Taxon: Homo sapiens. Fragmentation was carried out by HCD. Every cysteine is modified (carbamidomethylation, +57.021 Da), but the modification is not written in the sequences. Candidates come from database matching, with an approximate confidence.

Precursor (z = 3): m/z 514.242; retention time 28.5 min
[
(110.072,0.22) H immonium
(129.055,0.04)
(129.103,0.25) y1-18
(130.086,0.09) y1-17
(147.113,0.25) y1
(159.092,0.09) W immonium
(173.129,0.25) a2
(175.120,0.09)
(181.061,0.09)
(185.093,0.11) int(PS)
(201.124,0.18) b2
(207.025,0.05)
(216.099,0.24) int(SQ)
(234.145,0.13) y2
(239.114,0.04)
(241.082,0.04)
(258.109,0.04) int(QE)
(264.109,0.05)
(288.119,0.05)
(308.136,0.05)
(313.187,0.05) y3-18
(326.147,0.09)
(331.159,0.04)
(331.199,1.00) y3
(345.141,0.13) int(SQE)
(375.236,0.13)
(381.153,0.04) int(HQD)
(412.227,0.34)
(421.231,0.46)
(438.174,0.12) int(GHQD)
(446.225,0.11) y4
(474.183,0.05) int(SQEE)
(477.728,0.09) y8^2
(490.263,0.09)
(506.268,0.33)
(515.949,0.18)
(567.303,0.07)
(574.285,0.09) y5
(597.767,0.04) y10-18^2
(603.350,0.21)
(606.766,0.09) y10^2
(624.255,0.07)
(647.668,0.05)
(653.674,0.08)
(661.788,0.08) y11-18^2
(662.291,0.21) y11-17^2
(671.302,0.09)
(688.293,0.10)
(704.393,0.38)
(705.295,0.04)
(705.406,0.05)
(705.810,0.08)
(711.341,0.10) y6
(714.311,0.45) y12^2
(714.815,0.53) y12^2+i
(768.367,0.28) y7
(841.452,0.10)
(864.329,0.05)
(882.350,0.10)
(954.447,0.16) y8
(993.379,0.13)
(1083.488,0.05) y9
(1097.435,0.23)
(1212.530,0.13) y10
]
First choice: ISQEEWGHQDPSK (99%)
PTMs: none | Chemical formula: C66H97N19O24 | Theoretical neutral mass: 1539.6954 Da | Share of listed intensity explained: 59% | Cleavages seen: 12 of 12 | Source protein: Zinc finger protein 263 (ZNF263, O14978) | Residues: 226-238 | Precursor neutral mass: 1539.704 Da